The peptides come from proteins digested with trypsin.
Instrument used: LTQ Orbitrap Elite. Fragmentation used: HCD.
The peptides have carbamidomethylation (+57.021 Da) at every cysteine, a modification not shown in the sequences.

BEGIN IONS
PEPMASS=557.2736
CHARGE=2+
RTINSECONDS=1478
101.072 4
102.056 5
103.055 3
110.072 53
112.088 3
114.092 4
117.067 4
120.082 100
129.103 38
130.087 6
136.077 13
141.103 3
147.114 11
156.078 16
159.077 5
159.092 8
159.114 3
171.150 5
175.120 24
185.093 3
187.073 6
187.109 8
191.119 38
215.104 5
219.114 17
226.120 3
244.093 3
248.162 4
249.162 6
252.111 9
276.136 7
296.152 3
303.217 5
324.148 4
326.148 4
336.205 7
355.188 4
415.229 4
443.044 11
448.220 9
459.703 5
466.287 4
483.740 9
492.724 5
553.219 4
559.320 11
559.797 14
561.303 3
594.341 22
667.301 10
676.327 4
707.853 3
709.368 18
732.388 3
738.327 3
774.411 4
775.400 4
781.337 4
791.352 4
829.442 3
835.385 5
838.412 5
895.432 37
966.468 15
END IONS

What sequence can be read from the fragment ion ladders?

Neutral precursor mass: 1112.533 Da, from m/z 557.2736 at charge 2+.

We read the y series from the C-terminus, starting from water plus a proton (19.018):
y1 175.120: +156.102 = R
y2 303.217: +128.097 = K
y? 594.341: +291.124 = a gap consistent with Q + Y
y? 709.368: +115.027 = D
y? 838.412: +129.044 = E
y? 895.432: +57.020 = G
y? 966.468: +71.036 = A
MH+ minus the last y ion: 147.07 = F

b series, read from the N-terminus, beginning at a proton (1.007):
b2 219.114: +218.107 = a gap consistent with A + F
b3 276.136: +57.022 = G

Together the steps give FAGED[291.124 Da]KR, with each open stretch written as its mass.

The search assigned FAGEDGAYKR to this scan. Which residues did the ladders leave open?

GAY accounts for the 291.124 gap (calc. 291.122).
Calculated mass 1112.525 Da; observed 1112.533 Da.

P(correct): 99%
Fragment assignments:
imm E	102.056
imm R-17	112.088
imm F	120.082
imm Y	136.077
GE-28 internal	159.077
y1	175.120
GE internal	187.073
a2	191.119
b2	219.114
DGA internal	244.093
b3	276.136
y2	303.217
y6^2	355.188
y8^2	448.220
y9^2	483.740
y5	594.341
y6	709.368
y7	838.412
y8	895.432
y9	966.468